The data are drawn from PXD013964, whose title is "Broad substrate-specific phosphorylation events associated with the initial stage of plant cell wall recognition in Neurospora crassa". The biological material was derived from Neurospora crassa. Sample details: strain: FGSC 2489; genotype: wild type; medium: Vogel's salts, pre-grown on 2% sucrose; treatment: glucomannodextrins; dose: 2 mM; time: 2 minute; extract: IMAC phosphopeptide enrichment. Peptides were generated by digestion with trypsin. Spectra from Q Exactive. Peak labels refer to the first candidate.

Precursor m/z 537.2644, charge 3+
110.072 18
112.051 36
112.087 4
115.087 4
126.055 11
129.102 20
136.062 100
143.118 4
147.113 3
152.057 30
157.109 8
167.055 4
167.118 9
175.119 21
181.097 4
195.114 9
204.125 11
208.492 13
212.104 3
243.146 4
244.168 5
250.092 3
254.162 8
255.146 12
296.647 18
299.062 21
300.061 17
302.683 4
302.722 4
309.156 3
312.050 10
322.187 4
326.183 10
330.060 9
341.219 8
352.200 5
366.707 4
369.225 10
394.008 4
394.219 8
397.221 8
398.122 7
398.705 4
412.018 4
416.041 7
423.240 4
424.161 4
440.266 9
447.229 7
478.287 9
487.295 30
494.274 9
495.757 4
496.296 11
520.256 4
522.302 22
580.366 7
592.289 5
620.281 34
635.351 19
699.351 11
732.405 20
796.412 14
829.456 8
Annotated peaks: 147.113 [y1], 244.168 [y2], 341.219 [y3], 699.351 [y7], 796.412 [y8], 398.705 [y8²⁺], 447.229 [y9²⁺], 495.757 [y10²⁺], 243.146 [b2], 424.161 [b3], 620.281 [b5], 129.102 [y1-H2O], 635.351 [y7-CH4SO], 732.405 [y8-CH4SO], 366.707 [y8-CH4SO²⁺], 829.456 [y9-CH4SO], 326.183 [b3-H3PO4], 423.240 [b4-H3PO4], 522.302 [b5-H3PO4], 592.289 [a5]
Peptide: KNT[+79.9663]PVPPPPM[+15.9949]GGPPK, very strong
Monoisotopic mass: 1608.7735 Da | Mass error: -1.3 ppm | Matched intensity: 28% | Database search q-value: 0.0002 | Protein: Golgi reassembly stacking protein (NCU09217, Q1K6C8) | Location: 344-358